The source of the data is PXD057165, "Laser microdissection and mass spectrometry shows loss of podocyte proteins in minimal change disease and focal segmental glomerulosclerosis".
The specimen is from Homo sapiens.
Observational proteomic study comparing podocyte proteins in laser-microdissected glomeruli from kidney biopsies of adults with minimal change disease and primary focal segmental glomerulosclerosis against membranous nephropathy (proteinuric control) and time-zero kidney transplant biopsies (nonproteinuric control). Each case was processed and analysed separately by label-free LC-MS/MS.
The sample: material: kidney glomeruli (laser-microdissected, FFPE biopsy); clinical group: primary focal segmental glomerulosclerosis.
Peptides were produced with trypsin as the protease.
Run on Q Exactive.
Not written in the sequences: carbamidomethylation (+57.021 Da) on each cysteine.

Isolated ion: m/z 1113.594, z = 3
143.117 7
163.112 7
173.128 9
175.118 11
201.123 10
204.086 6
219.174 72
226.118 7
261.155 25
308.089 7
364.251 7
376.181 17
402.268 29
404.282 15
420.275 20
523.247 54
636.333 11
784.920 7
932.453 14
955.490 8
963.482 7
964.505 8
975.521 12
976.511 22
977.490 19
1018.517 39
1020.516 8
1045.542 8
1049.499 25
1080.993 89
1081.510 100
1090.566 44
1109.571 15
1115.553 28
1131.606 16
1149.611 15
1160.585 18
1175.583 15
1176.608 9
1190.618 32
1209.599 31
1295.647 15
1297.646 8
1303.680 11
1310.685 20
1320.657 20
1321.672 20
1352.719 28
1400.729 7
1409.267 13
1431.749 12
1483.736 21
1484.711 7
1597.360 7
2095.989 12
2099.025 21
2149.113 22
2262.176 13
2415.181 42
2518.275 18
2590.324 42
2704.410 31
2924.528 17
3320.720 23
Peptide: SIVDYK(me)PNLDLLEQQHQLIQEALIFDNK (prob. 25%) / SIVDYKPNLD(me)LLEQQHQLIQEALIFDNK (prob. 5%) / SIVD(me)YKPNLDLLEQQHQLIQEALIFDNK (prob. 5%)
The fragments leave the site open.
Ions assigned, assuming the first: [(261.155, "y2"), (376.181, "y3"), (523.247, "y4"), (636.333, "y5"), (1190.618, "y10"), (1431.749, "y12"), (784.920, "y13²⁺"), (977.490, "y16²⁺"), (1090.566, "y18²⁺"), (2924.528, "y24"), (201.123, "b2"), (1018.517, "b17²⁺"), (2149.113, "b18"), (2262.176, "b19"), (1131.606, "b19²⁺"), (2590.324, "b22"), (1295.647, "b22²⁺"), (932.453, "y8-NH3"), (173.128, "a2")]